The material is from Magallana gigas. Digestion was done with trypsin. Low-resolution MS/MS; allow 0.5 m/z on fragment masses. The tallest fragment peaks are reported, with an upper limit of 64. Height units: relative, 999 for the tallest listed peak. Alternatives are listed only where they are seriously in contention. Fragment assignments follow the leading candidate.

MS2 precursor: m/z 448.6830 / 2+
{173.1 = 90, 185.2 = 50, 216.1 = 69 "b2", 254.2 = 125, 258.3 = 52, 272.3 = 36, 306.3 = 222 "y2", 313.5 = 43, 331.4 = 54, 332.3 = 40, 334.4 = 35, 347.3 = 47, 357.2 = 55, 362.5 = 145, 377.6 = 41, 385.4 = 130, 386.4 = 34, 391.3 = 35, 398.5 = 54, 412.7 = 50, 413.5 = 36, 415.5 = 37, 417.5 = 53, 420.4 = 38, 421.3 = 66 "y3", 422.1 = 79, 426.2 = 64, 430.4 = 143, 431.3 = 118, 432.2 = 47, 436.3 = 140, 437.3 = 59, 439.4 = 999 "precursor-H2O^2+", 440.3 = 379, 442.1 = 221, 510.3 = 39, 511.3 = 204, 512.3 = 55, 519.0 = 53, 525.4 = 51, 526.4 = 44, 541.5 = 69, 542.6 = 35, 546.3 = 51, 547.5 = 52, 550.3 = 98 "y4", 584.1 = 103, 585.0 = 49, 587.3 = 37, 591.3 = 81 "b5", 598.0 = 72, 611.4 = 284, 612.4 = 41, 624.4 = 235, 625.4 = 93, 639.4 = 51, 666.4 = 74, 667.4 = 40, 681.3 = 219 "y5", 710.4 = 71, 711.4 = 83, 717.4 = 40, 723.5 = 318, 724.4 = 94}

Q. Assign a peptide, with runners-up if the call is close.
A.
1. TNMEDMR	almost certain

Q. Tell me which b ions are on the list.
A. b2 and b5.